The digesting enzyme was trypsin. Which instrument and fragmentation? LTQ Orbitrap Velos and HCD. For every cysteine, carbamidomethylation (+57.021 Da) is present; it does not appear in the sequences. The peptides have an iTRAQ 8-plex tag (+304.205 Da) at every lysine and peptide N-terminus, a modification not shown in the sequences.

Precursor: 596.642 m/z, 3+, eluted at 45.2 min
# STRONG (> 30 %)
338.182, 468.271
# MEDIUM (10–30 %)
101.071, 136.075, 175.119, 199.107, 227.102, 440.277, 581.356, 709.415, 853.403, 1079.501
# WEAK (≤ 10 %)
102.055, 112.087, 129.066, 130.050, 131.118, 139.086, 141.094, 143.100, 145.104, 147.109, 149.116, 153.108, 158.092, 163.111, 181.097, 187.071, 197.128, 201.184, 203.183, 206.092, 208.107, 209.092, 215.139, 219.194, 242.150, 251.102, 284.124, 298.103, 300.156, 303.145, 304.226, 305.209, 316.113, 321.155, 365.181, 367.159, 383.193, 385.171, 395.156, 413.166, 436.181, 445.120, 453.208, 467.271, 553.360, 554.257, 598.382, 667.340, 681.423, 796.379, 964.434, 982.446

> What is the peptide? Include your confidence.
YIQPEGEITDYR (high, 99%)

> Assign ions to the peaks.
b1 = 468.271 | y2 = 338.182 | a1 = 440.277 | b2 = 581.356 | y1 = 175.119 | immonium Y = 136.075 | immonium Q = 101.071 | PE-28 internal = 199.107 | y7 = 853.403 | PE internal = 227.102 | y9 = 1079.501 | b3 = 709.415 | whole tag = 305.209 | y2-17 = 321.155 | PEGE internal = 413.166 | PEG internal = 284.124 | a2 = 553.360 | y5 = 667.340 | y4 = 554.257 | y1-17 = 158.092 | EG internal = 187.071 | y8 = 982.446 | immonium E = 102.055 | PE-18 internal = 209.092 | EGE-18 internal = 298.103 | EGE internal = 316.113 | IT internal = 215.139 | y3 = 453.208 | IQ internal = 242.150 | y8-18 = 964.434 | immonium R-17 = 112.087 | y3-17 = 436.181 | y6 = 796.379 | IT-18 internal = 197.128 | a3 = 681.423 | GEI internal = 300.156

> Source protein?
Interferon stimulated exonuclease gene 20 (Isg20, A0A0G2KA38, Rattus norvegicus), residues 52 to 63.